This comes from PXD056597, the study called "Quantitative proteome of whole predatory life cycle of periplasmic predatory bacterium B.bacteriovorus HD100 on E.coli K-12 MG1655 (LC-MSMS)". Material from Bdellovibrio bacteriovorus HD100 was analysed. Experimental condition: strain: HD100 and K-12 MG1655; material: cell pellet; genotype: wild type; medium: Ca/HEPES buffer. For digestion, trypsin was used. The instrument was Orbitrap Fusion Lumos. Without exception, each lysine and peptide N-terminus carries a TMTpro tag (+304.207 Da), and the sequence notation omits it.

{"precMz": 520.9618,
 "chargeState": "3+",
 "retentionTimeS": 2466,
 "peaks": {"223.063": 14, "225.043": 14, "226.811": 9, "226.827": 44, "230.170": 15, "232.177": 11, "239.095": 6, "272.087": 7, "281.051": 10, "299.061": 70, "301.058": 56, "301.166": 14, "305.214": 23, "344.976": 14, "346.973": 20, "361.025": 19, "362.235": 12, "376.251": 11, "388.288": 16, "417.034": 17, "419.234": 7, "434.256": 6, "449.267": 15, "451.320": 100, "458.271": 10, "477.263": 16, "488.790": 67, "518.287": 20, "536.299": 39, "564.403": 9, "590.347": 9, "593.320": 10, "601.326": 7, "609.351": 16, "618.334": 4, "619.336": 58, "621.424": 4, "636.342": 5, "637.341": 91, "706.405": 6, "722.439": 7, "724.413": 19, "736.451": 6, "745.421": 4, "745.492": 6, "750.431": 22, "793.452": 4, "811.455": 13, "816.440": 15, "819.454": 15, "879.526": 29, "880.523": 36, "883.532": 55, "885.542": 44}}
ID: GSSTLSSDAK
Est. probability: 99%
Molecular formula: C53[13C]14H115N13[15N]4O24
Calculated mass: 1559.8652 Da
Precursor error: -1.0 ppm
Species: Bdellovibrio bacteriovorus
Neutral mass: 1559.864 Da
Order not shown by the fragments: S7-A9
Annotated peaks:
451.320 y1
637.341 b4
619.336 b4-H2O
536.299 b3
305.214 whole tag
750.431 b5
518.287 b3-H2O
724.413 y4
609.351 a4
819.454 b6-H2O
449.267 b2
362.235 b1
722.439 a5
706.405 y4-H2O